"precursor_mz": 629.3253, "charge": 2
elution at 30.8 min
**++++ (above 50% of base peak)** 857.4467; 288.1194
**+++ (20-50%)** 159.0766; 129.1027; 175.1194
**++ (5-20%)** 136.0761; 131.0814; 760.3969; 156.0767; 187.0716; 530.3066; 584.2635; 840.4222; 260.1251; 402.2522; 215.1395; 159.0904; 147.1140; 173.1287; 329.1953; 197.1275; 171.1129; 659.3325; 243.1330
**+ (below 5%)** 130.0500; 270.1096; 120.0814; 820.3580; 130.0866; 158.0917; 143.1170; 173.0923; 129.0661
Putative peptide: TGEIPTEQQVR
Probability correct: 0.99
Modifications: none
Chemical formula: C52H88N16O20
Theoretical neutral mass: 1256.6361 Da
Precursor error: -0.0 ppm
Matched intensity: 68%
Measured neutral mass: 1256.636 Da
Stretches of unproven order: T1-G2, T6-E7, Q8-V10
Ions assigned:
- y7, 857.4467
- b3, 288.1194
- b2, 159.0766
- y1, 175.1194
- a2, 131.0814
- y6, 760.3969
- int GE, 187.0716
- y4, 530.3066
- y7-NH3, 840.4222
- a3, 260.1251
- int EI-CO, 215.1395
- int EI, 243.1330
- b3-H2O, 270.1096
- y1-NH3, 158.0917

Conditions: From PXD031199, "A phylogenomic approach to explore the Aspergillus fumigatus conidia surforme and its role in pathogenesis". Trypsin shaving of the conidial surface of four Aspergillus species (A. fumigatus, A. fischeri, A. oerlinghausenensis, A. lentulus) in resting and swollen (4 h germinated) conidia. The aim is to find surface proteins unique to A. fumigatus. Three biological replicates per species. Experimental condition: material: conidial surface peptides (trypsin shaving); medium: potato dextrose agar. The proteins had been digested by trypsin. Tandem mass spectra were obtained on Q Exactive HF.